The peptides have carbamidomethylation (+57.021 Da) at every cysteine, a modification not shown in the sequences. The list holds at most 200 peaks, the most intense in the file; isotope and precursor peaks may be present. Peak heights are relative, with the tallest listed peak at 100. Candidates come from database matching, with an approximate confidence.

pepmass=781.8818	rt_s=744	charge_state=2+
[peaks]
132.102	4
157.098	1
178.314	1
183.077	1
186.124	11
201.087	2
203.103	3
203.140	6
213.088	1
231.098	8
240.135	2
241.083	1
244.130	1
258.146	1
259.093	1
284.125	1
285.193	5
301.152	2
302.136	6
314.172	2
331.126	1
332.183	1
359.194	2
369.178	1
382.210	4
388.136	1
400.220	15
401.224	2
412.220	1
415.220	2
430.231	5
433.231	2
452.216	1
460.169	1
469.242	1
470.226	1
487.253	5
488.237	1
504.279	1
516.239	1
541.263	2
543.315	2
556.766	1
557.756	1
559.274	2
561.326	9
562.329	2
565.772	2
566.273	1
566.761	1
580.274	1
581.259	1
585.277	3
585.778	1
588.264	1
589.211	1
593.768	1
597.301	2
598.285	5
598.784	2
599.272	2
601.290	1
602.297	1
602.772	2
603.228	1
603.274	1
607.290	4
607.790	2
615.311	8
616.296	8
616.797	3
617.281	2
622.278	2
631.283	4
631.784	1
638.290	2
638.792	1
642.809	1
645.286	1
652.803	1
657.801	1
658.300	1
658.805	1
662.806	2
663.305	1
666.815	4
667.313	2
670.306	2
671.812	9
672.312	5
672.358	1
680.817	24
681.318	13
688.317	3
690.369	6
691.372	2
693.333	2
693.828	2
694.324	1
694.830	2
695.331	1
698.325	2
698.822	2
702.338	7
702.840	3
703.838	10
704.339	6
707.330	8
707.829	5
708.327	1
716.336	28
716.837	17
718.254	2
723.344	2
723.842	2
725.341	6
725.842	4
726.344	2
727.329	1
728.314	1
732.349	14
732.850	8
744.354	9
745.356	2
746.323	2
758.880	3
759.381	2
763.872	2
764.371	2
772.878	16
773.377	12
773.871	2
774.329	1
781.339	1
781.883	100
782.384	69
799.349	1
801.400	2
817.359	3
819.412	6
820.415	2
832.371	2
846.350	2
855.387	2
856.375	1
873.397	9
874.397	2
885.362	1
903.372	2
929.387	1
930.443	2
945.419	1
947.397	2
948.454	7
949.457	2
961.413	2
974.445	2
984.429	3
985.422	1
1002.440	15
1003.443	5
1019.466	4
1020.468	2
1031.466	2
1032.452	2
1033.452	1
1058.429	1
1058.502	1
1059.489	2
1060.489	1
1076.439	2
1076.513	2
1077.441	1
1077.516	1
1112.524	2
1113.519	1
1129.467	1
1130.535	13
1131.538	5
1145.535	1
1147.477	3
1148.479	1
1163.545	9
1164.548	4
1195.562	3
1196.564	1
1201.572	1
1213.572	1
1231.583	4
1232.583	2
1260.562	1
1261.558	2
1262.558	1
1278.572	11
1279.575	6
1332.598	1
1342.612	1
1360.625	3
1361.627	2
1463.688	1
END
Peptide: VGKDSQEEEKTEAL 99%
Theoretical neutral mass: 1561.7471 Da; Intensity explained: 82%; Bond coverage: 13 of 13; Precursor neutral mass: 1561.749 Da
Interpreted peaks: 132.102 is y1, 203.140 is y2, 332.183 is y3, 433.231 is y4, 561.326 is y5, 690.369 is y6, 819.412 is y7, 948.454 is y8, 1076.513 is y9, 1163.545 is y10, 1278.572 is y11, 703.838 is y12^2, 1463.688 is y13, 732.349 is y13^2, 157.098 is b2, 285.193 is b3, 400.220 is b4, 487.253 is b5, 615.311 is b6, 744.354 is b7, 873.397 is b8, 1002.440 is b9, 1130.535 is b10, 565.772 is b10^2, 1231.583 is b11, 616.296 is b11^2, 1360.625 is b12, 680.817 is b12^2, 716.336 is b13^2, 314.172 is y3-H2O, 415.220 is y4-H2O, 543.315 is y5-H2O, 672.358 is y6-H2O, 801.400 is y7-H2O, 930.443 is y8-H2O, 1058.502 is y9-H2O, 1059.489 is y9-NH3, 1145.535 is y10-H2O, 1260.562 is y11-H2O, 1261.558 is y11-NH3, 631.283 is y11-NH3^2, 694.830 is y12-H2O^2, 723.344 is y13-H2O^2, 382.210 is b4-H2O, 469.242 is b5-H2O, 470.226 is b5-NH3, 597.301 is b6-H2O, 598.285 is b6-NH3, 727.329 is b7-NH3, 855.387 is b8-H2O, 856.375 is b8-NH3, 984.429 is b9-H2O, 1112.524 is b10-H2O, 556.766 is b10-H2O^2, 1213.572 is b11-H2O, 607.290 is b11-H2O^2, 1342.612 is b12-H2O, 671.812 is b12-H2O^2, 707.330 is b13-H2O^2, 974.445 is a9, 772.878 is precursor-H2O^2, 781.883 is precursor^2, 183.077 is internal-EA-H2O, 186.124 is internal-GK, 201.087 is internal-EA, 203.103 is internal-TE-CO, 213.088 is internal-TE-H2O, 231.098 is internal-TE, 240.135 is internal-EK-H2O, 241.083 is internal-EE-H2O, 244.130 is internal-KD, 258.146 is internal-EK, 259.093 is internal-EE, 284.125 is internal-TEA-H2O, 301.152 is internal-GKD, 302.136 is internal-TEA, 331.126 is internal-DSQ, 359.194 is internal-EKT, 388.136 is internal-EEE, 430.231 is internal-KTEA, 460.169 is internal-DSQE, 488.237 is internal-EEKT, 401.224 is b4 iso1, 562.329 is y5 iso1, 566.273 is b10^2 iso1, 607.790 is b11-H2O^2 iso1, 616.797 is b11^2 iso1, 631.784 is y11-NH3^2 iso1, 672.312 is b12-H2O^2 iso1, 681.318 is b12^2 iso1, 691.372 is y6 iso1, 695.331 is y12-H2O^2 iso1, 704.339 is y12^2 iso1, 707.829 is b13-H2O^2 iso1, 708.327 is b13-H2O^2 iso2, 716.837 is b13^2 iso1, 723.842 is y13-H2O^2 iso1, 732.850 is y13^2 iso1, 745.356 is b7 iso1, 773.377 is precursor-H2O^2 iso1, 782.384 is precursor^2 iso1, 820.415 is y7 iso1, 874.397 is b8 iso1, 949.457 is y8 iso1, 1003.443 is b9 iso1, 1060.489 is y9-NH3 iso1, 1077.516 is y9 iso1, 1113.519 is b10-H2O iso1, 1131.538 is b10 iso1, 1164.548 is y10 iso1, 1232.583 is b11 iso1, 1262.558 is y11-NH3 iso1, 1279.575 is y11 iso1, 1361.627 is b12 iso1

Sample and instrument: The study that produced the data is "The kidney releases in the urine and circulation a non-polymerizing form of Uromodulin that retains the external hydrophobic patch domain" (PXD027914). Taxon: Homo sapiens. Conditions of this sample: method: Orbitrap Fusion Lumos, chymotrypsin digest, EThcD. Proteins were digested with chymotrypsin. Peptide fragmentation: HCD.